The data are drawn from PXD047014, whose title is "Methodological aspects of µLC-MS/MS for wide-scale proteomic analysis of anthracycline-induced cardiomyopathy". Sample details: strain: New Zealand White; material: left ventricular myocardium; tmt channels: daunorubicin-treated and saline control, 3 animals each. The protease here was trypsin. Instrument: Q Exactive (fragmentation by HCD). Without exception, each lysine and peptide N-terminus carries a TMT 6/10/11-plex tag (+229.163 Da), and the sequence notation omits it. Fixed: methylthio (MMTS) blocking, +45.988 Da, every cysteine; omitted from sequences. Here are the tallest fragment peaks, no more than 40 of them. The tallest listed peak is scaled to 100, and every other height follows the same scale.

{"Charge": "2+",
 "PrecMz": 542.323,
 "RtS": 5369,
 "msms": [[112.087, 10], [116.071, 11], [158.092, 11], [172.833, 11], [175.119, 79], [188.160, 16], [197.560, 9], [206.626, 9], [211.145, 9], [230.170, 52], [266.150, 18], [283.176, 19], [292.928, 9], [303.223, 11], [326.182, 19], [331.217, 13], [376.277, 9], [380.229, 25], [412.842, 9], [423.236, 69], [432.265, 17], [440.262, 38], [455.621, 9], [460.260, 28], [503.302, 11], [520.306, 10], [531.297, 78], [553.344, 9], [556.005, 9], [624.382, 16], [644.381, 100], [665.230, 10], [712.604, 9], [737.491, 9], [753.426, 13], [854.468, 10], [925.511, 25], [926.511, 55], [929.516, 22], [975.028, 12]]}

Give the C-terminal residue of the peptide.
Arginine, symbol R.

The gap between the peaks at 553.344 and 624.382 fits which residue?
For a gap of 71.038, the match is alanine (A), with residue mass 71.037.

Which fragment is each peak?
y1+ 175.119, y4+ 440.262, y5+ 553.344, y6+ 624.382, y7+ 753.426, b1+ 331.217, b2+ 460.260, b3+ 531.297, b4+ 644.381, y1-NH3+ 158.092, y3-NH3+ 326.182, y4-NH3+ 423.236, a1+ 303.223, a2+ 432.265, a3+ 503.302, internal-LP 211.145, internal-PPA 266.150, imm R-NH3 112.087, cleaved tag 230.170

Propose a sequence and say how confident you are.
{"TEALPPAR": "very strong"}

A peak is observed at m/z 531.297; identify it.
The ion observed at m/z 531.297 is b3+. It represents the first 3 residues (TEA), charge 1+.

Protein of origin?
NADH dehydrogenase [ubiquinone] 1 beta subcomplex subunit 9 (NDUFB9, G1TQG1), residues 181 to 188 (shared; other genes: 1).